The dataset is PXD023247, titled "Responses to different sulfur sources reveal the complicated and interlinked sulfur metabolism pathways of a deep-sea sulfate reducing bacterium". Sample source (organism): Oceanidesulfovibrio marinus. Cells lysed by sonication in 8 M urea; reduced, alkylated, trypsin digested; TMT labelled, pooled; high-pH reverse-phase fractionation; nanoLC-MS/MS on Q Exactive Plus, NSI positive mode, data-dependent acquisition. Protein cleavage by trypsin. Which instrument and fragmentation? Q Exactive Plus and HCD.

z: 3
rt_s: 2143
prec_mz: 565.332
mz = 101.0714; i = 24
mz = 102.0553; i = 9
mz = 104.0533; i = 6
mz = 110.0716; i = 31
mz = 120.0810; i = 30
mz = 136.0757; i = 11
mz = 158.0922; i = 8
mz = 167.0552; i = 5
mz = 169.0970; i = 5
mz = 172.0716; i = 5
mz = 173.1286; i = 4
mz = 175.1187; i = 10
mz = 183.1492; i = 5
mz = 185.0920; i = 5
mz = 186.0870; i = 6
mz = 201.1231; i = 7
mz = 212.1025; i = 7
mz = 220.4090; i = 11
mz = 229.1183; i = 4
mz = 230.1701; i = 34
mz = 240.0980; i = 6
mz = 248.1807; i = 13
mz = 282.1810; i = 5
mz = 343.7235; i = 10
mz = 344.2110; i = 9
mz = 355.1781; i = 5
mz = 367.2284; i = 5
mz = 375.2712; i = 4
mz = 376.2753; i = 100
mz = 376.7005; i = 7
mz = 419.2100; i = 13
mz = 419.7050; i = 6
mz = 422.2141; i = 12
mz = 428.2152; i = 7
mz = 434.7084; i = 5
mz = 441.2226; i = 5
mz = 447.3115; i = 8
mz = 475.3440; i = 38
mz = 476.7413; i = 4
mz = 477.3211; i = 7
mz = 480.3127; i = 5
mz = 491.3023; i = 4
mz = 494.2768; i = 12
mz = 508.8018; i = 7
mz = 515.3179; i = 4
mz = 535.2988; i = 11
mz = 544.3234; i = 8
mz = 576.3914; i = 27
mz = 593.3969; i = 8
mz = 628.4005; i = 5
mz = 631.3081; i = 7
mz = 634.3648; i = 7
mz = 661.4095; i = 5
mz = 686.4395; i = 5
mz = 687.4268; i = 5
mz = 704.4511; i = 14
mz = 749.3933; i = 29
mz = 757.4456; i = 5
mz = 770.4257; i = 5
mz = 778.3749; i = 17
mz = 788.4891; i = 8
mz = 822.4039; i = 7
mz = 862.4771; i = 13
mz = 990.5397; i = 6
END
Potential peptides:
#1 NGIHIVDLQQTVK[+229.1629] (very high, 99%)
PTMs: a TMT 6/10/11-plex tag on K13
Elemental formula: C72[13C]4H129N20[15N]O22
Theoretical neutral mass: 1692.9726 Da
Bond coverage: 10 of 12
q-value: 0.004
From protein: Small ribosomal subunit protein uS2 (rpsB, A0A6P1ZKW0)
Assigned peaks:
mz,ion
376.28,y1 +K[+229.1629]
475.34,y2 +V
576.39,y3 +T
704.45,y4 +Q
172.07,b2 +NG
422.21,b4 +IH
535.30,b5 +I
634.36,b6 +V
749.39,b7 +D
862.48,b8 +L
990.54,b9 +Q
686.44,y4-H2O
687.43,y4-NH3
343.72,y4-H2O^2
173.13,int. TV-CO
201.12,int. TV
229.12,int. DL
101.07,immonium Q
110.07,immonium H
230.17,tag ion